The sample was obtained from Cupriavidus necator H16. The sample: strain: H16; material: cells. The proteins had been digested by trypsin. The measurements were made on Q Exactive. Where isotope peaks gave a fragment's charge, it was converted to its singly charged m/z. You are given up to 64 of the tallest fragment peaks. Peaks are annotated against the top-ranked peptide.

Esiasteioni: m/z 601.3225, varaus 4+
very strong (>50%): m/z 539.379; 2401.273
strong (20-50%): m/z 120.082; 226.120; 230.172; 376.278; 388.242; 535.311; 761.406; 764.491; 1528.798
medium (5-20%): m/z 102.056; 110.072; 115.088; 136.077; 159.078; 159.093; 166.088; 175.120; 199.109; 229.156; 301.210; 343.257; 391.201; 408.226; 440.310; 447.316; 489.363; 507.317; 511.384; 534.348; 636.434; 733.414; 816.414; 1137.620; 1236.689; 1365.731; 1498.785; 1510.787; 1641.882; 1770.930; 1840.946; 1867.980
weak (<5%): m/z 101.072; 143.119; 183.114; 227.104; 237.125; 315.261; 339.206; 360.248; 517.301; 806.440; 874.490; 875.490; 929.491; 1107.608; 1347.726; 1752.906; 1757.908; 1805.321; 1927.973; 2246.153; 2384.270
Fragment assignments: nothing assigned
Candidate: unidentified